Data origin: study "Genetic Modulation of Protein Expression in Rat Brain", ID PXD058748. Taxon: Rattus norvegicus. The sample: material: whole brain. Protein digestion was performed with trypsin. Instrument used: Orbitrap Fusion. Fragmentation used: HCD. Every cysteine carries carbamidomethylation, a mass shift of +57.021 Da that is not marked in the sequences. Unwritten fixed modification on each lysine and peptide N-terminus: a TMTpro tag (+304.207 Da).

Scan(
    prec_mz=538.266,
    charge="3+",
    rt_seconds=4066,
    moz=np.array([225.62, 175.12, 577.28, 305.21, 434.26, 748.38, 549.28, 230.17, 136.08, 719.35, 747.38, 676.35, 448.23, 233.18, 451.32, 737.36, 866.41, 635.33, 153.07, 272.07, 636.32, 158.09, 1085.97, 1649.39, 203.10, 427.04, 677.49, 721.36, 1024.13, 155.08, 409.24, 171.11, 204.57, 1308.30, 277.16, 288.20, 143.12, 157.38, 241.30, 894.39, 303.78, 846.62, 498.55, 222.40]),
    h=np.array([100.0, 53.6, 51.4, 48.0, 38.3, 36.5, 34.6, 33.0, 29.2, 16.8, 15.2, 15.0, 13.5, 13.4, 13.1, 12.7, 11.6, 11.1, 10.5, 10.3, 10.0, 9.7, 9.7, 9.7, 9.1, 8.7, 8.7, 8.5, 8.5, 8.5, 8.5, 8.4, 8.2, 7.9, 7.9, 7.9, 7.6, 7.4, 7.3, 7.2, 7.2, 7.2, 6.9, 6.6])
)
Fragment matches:
* 175.12 = y1 +R
* 288.20 = y2 +L
* 448.23 = y3 +C
* 577.28 = y4 +E
* 676.35 = y5 +V
* 747.38 = y6 +A
* 434.26 = b1 +E
* 549.28 = b2 +D
* 636.32 = b3 +S
* 737.36 = b4 +T
* 866.41 = b5 +E
* 158.09 = y1-17
* 719.35 = b4-18
* 305.21 = intact tag
Sequences that fit:
- EDSTEAVECLR (prob. 99%)
Mods: only the fixed ones; Chemical formula: C59[13C]7H110N16[15N]2O26S; Theoretical neutral mass: 1611.7735 Da; Explained intensity: 44%; Bond coverage: 10 of 10; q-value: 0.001; Taxon: Rattus norvegicus; Neutral mass: 1611.776 Da; Residues whose order the peaks leave open: none